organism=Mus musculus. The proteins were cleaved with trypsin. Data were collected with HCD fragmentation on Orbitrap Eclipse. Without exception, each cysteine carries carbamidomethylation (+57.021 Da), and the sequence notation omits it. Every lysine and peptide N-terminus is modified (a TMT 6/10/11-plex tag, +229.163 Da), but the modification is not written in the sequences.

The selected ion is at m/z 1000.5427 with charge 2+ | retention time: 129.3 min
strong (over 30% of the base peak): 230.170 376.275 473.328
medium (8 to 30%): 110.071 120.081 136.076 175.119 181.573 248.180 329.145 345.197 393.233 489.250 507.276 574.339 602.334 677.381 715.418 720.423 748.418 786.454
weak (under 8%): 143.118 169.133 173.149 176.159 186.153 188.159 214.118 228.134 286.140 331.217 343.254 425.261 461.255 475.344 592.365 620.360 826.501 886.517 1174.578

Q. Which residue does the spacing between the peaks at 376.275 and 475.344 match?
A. Observed 99.069, residue mass 99.068, matched to valine (V).

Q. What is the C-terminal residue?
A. That is lysine (K).

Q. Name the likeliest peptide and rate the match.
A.
1. DGSLLATGDDFGFVK 0.99

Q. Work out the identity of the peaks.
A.
imm(F)	120.081
tag ion	230.170
b1	345.197
y1	376.275
a3	461.255
y2	475.344
b3	489.250
a4	574.339
b4	602.334
b5	715.418
b6	786.454
y5	826.501
b10	1174.578

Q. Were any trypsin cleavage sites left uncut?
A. No.

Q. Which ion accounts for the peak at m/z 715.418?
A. m/z 715.418 = b5; the first 5 residues (DGSLL), charge 1+.

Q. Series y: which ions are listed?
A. y1, y2 and y5.

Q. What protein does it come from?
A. Echinoderm microtubule-associated protein-like 6 (Eml6, Q5SQM0), residues 1204 to 1218.